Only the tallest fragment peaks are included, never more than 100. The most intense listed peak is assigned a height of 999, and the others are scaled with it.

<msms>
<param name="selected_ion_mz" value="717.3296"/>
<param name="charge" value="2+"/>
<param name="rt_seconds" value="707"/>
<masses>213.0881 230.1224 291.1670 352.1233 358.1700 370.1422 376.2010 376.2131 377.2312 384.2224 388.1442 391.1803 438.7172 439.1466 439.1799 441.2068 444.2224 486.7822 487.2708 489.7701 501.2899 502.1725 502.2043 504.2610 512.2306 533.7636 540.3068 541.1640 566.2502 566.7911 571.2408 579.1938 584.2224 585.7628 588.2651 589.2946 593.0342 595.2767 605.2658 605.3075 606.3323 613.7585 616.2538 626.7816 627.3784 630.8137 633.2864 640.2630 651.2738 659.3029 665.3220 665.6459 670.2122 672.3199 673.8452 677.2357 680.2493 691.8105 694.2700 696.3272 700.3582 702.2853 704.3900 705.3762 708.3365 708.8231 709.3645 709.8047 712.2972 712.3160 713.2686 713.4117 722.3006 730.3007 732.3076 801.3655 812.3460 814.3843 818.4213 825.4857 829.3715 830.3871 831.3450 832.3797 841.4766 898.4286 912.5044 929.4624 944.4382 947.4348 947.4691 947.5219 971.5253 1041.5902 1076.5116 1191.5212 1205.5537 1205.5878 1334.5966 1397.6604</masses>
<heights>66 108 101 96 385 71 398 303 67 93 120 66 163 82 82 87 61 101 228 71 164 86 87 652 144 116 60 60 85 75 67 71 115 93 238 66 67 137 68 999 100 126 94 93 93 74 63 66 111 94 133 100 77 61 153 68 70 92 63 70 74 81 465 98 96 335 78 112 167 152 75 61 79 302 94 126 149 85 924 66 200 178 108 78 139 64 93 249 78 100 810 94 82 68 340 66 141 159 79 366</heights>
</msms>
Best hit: VEEEENVTQSNR
Conf.: 99%
Lower-ranked matches: none in contention
Molecular formula: C56H92N18O26; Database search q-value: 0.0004; Neutral mass: 1432.645 Da; Order not shown by the fragments: S10-R12
Labelled peaks:
358.17: b(3)
376.20: y(3)
504.26: y(4)
605.31: y(5)
616.25: b(5)
708.34: precursor-H2O²⁺
708.82: precursor-NH3²⁺
712.30: b(6)-H2O
713.27: b(6)-NH3
730.30: b(6)
812.35: b(7)-NH3
818.42: y(7)
829.37: b(7)
929.46: y(8)-H2O
947.47: y(8)
1076.51: y(9)
1205.55: y(10)
1334.60: y(11)

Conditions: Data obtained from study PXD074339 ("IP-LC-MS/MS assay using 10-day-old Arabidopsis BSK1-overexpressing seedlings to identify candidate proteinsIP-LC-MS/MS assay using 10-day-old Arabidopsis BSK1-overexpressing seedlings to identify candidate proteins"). Source organism: Arabidopsis thaliana. Recorded for this sample: material: seedlings; time: 10 days; extract: anti-GFP immunoprecipitation. Peptides were generated by digestion with trypsin. These are CID spectra acquired on timsTOF Pro.